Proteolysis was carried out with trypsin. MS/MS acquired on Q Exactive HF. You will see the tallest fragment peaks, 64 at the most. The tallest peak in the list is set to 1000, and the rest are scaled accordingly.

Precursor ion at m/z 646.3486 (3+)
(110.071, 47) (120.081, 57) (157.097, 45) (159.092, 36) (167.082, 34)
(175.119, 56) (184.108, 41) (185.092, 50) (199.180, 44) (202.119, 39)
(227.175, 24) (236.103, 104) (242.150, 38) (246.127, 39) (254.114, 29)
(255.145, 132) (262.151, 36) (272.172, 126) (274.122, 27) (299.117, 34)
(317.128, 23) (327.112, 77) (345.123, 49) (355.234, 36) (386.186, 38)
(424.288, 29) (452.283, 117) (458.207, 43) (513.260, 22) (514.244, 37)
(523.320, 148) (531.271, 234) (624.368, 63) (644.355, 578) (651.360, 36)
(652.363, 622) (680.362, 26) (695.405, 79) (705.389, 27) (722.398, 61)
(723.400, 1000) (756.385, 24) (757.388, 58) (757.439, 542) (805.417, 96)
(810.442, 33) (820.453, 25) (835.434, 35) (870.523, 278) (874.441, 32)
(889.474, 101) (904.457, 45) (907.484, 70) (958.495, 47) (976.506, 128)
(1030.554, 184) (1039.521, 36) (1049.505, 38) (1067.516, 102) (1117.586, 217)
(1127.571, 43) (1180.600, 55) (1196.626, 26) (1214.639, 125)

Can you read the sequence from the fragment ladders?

Converting the precursor at m/z 646.3486 (3+) to neutral mass gives 1936.024 Da.

y fragments, read from the C-terminus, starting with one water and one proton (19.018):
y1 175.119: +156.101 = R
y2 272.172: +97.053 = P
y4 531.271: +259.099 = a gap consistent with C(+57.02) + V, or M + Q
y5 644.355: +113.084 = L/I
y6 757.439: +113.084 = L/I
y7 870.523: +113.084 = L/I
y8 1030.554: +160.031 = C(+57.02)
y9 1117.586: +87.032 = S
y10 1214.639: +97.053 = P
Between the last y ion and the whole peptide (MH+): 722.39 = a gap that this step does not resolve

The b ladder begins at 1.007 (a proton) and is read from the N-terminus:
b1 452.283: +451.276 = F with the terminal +304.21
b2 523.320: +71.037 = A
b3 652.363: +129.043 = E
b4 723.400: +71.037 = A
b5 820.453: +97.053 = P
b6 907.484: +87.031 = S
b7 1067.516: +160.032 = C(+57.02)
b8 1180.600: +113.084 = L/I

Combined: (tmtpro)-FAEAPSC(cam)LLL<gap 259.099>PR. These steps give only the mass of each gap. L is written for L/I.

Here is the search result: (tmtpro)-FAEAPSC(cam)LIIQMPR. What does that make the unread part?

The gap of 259.099 is QM, calculated 259.099.
Total: 1936.024 Da calculated, 1936.024 Da from the precursor.

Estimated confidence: 0.99
Fragment ions:
175.12: y1+ +R
272.17: y2+ +P
531.27: y4+ +QM
644.36: y5+ +I
757.44: y6+ +I
870.52: y7+ +L
1030.55: y8+ +C(cam)
1117.59: y9+ +S
1214.64: y10+ +P
452.28: b1+ +(tmtpro)-F
523.32: b2+ +A
652.36: b3+ +E
723.40: b4+ +A
820.45: b5+ +P
907.48: b6+ +S
1067.52: b7+ +C(cam)
1180.60: b8+ +L
255.15: y2-NH3+
386.19: y3-NH3+
513.26: y4-H2O+
514.24: y4-NH3+
1196.63: y10-H2O+
705.39: b4-H2O+
889.47: b6-H2O+
1049.51: b7-H2O+
424.29: a1+
624.37: a3+
695.41: a4+
1039.52: a7+
157.10: internal-PS-CO
167.08: internal-PS-H2O
185.09: internal-PS
199.18: internal-LI-CO
227.18: internal-LI
242.15: internal-IQ
246.13: internal-C(cam)L-CO
274.12: internal-C(cam)L
327.11: internal-PSC(cam)-H2O
345.12: internal-PSC(cam)
355.23: internal-IIQ
458.21: internal-PSC(cam)L
120.08: imm(F)